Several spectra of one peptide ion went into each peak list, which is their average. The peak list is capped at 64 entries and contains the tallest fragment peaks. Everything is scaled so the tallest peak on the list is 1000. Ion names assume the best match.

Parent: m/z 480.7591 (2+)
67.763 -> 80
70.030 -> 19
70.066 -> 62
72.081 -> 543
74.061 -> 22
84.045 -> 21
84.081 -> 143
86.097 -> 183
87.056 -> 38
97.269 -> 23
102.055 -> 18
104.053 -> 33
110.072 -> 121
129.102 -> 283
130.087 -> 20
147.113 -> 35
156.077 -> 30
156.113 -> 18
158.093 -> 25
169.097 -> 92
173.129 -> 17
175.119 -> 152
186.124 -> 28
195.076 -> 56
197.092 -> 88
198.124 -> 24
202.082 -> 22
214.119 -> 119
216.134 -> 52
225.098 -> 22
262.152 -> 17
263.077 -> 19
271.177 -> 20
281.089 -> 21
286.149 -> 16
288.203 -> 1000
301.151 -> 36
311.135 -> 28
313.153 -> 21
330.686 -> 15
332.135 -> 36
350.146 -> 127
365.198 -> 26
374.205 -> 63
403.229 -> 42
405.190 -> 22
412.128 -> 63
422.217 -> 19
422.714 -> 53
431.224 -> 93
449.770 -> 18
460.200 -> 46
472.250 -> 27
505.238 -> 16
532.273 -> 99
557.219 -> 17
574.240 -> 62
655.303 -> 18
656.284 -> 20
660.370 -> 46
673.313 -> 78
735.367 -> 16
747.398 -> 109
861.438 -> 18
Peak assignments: y(1) (175.119), y(2) (288.203), y(3) (403.229), y(4) (532.273), y(5) (660.370), y(5)^2+ (330.686), y(6) (747.398), y(6)^2+ (374.205), y(7) (861.438), y(7)^2+ (431.224), b(2) (214.119), b(3) (301.151), b(6) (673.313), y(1)-17 (158.093), y(2)-17 (271.177), y(6)-18^2+ (365.198), y(7)-18^2+ (422.217), y(7)-17^2+ (422.714), b(2)-17 (197.092), b(6)-18 (655.303), b(6)-17 (656.284), a(2) (186.124), precursor-17^2+ (472.250), int(SK-18) (198.124), int(NS) (202.082), int(SK) (216.134), int(SKED) (460.200), V immonium (72.081), E-18 immonium (84.045), K-17 immonium (84.081), L/I immonium (86.097), N immonium (87.056), E immonium (102.055)
Leading candidate: VNSKEDIR - 0.99
Mods: none
Formula: C39H69N13O15
Theoretical neutral mass: 959.5036 Da
Matched intensity: 70%
Backbone bonds with an ion: 7 of 7
Source protein: Succinate--CoA ligase [ADP-forming] subunit beta (sucC, P0A836)

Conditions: The sample under study is from Escherichia coli. Fragmentation method: HCD.